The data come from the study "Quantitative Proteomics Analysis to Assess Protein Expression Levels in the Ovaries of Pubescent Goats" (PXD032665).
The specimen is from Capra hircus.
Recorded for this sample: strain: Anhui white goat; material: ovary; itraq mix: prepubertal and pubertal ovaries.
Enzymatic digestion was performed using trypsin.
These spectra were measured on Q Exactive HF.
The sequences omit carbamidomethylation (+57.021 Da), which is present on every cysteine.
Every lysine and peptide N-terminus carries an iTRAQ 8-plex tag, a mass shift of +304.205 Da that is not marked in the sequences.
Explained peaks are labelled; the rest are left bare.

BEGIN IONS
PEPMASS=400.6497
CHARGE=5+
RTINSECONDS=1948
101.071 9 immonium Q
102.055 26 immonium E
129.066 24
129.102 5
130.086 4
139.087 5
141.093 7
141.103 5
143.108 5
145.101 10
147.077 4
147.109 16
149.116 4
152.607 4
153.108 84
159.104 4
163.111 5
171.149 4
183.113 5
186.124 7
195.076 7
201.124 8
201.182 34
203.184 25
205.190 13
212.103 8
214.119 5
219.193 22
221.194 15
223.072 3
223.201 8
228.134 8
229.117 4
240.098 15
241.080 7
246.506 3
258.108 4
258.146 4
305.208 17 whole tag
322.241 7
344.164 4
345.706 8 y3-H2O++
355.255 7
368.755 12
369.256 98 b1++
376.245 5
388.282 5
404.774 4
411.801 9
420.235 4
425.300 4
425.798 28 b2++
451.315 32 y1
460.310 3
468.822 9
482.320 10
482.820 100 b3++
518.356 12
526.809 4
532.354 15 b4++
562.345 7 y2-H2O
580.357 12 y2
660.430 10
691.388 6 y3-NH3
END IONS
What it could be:
1) KLNVVEQEK [99%]
PTMs: only the fixed ones; Bonds covered: 6 of 8; Neutral mass: 1998.212 Da; Residues the ladder does not order: V5-Q7